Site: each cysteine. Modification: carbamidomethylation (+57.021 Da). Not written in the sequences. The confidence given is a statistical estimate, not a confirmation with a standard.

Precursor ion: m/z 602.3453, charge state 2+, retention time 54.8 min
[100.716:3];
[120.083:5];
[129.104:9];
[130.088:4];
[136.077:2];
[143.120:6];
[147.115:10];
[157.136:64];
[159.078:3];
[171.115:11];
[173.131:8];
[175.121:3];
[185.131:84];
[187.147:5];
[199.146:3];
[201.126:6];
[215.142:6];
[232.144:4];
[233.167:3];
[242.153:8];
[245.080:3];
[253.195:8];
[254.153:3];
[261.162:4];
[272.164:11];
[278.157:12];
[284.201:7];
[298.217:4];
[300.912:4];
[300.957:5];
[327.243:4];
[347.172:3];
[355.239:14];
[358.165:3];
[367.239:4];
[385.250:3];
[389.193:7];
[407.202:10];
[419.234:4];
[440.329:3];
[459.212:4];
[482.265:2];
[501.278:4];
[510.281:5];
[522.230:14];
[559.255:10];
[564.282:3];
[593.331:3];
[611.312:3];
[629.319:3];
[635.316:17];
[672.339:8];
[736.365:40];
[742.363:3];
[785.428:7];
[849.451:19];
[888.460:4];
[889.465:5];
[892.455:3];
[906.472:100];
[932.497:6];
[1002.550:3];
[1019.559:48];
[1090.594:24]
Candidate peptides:
- IAIGLTLDEMK | 0.99
Modified residues: none
Molecular formula: C53H94N12O17S
Monoisotopic mass: 1202.6581 Da
Error: +14.9 ppm
Cleavages seen: 10 of 10
Observed mass: 1202.676 Da
Fragment assignments:
[100.716:3] (n/a);
[120.083:5] (n/a);
[129.104:9] (y1-H2O);
[130.088:4] (y1-NH3);
[136.077:2] (n/a);
[143.120:6] (internal-IG-CO);
[147.115:10] (y1);
[157.136:64] (a2);
[159.078:3] (n/a);
[171.115:11] (internal-IG);
[173.131:8] (n/a);
[175.121:3] (n/a);
[185.131:84] (b2);
[187.147:5] (internal-LT-CO);
[199.146:3] (n/a);
[201.126:6] (n/a);
[215.142:6] (internal-LT);
[232.144:4] (n/a);
[233.167:3] (n/a);
[242.153:8] (internal-AIG);
[245.080:3] (internal-DE);
[253.195:8] (n/a);
[254.153:3] (internal-GLT-H2O);
[261.162:4] (n/a);
[272.164:11] (internal-GLT);
[278.157:12] (y2);
[284.201:7] (internal-IGL);
[298.217:4] (b3);
[300.912:4] (n/a);
[300.957:5] (n/a);
[327.243:4] (a4);
[347.172:3] (n/a);
[355.239:14] (b4);
[358.165:3] (internal-LDE);
[367.239:4] (n/a);
[385.250:3] (internal-IGLT);
[389.193:7] (y3-H2O);
[407.202:10] (y3);
[419.234:4] (n/a);
[440.329:3] (n/a);
[459.212:4] (internal-TLDE);
[482.265:2] (n/a);
[501.278:4] (y9-H2O++);
[510.281:5] (y9++);
[522.230:14] (y4);
[559.255:10] (n/a);
[564.282:3] (n/a);
[593.331:3] (n/a);
[611.312:3] (n/a);
[629.319:3] (n/a);
[635.316:17] (y5);
[672.339:8] (n/a);
[736.365:40] (y6);
[742.363:3] (n/a);
[785.428:7] (n/a);
[849.451:19] (y7);
[888.460:4] (y8-H2O);
[889.465:5] (n/a);
[892.455:3] (n/a);
[906.472:100] (y8);
[932.497:6] (n/a);
[1002.550:3] (n/a);
[1019.559:48] (y9);
[1090.594:24] (y10)

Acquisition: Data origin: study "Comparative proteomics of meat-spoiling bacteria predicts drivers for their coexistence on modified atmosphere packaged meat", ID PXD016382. Experimental condition: material: bacterial cells; medium: meat simulation medium; time: exponential growth phase. The digest was prepared with trypsin. Tandem mass spectra were obtained on Q Exactive HF-X by means of HCD fragmentation.